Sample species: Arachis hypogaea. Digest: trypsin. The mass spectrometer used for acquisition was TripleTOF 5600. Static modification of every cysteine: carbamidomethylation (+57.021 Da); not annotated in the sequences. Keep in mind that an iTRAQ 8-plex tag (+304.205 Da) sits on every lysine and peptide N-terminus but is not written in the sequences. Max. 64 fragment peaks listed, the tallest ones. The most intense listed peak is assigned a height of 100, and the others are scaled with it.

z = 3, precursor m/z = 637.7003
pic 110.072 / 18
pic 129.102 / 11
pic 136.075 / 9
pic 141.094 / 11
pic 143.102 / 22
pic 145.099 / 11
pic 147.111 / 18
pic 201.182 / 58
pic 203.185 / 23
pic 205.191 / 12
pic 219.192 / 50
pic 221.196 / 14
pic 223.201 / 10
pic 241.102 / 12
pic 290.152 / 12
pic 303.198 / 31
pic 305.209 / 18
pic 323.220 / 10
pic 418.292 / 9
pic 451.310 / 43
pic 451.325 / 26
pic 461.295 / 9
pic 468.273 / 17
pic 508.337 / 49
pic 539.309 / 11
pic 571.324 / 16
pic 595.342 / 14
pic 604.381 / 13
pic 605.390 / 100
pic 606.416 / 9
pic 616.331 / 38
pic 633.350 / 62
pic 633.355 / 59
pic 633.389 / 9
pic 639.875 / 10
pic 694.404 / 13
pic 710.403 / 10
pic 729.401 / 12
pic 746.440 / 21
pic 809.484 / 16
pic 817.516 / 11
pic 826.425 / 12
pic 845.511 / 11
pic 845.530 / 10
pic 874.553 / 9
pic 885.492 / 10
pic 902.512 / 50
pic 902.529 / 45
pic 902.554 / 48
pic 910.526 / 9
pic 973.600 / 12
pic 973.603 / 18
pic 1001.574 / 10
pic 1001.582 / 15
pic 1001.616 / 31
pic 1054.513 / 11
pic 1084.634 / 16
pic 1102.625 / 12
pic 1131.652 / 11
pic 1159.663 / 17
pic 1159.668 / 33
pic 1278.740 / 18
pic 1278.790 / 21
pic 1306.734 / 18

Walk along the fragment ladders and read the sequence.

The 3+ precursor ion, m/z 637.7003, has neutral mass 1910.079 Da.

y ladder, starting at 19.018 for water plus a proton, read from the C-terminus:
y2 508.337: +489.319 = tentatively G + K(+304.21), order unknown
y3 605.390: +97.053 = P
y5 809.484: +204.094 = tentatively F + G, order unknown
y6 910.526: +101.042 = T
How far from the last y ion to MH+? 1000.56 = a gap that this step does not resolve

b ladder, read from the N-terminal end, beginning with a proton (1.007):
b? 633.355: +632.348 = a gap that this step does not resolve
b? 746.440: +113.085 = L/I
b? 845.511: +99.071 = V
b? 902.529: +57.018 = G
b? 1159.668: +257.139 = tentatively R + T, order unknown
b? 1306.734: +147.066 = F
The last b ion falls 586.34 short of MH+ minus water, which corresponds to a gap that this step does not resolve

The complement of y 910.526 lies 99.04 from b 902.529: V
The complement of y 809.484 lies 57.06 from b 1159.668: G

What the steps support is [gap 632.348]LVGVTGFP[gap 489.319]; they leave the rest open. Each L may be isoleucine.

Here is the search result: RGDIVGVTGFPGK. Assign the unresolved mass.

632.348 = [iTRAQ8plex]-RGD (calculated 632.355)
489.319 = GK[iTRAQ8plex] (calculated 489.322)
Its calculated mass is 1910.120 Da, and the precursor gives 1910.079.

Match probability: 99%
Assigned peaks:
- y2, 508.337
- y3, 605.390
- y3²⁺, 303.198
- y5, 809.484
- y6, 910.526
- b3, 633.355
- b4, 746.440
- b5, 845.511
- b6, 902.529
- b9, 1159.668
- b10, 1306.734
- b3-NH3, 616.331
- b6-NH3, 885.492
- b8-H2O, 1084.634
- b9-H2O²⁺, 571.324
- a5, 817.516
- a10, 1278.740
- tag ion, 305.209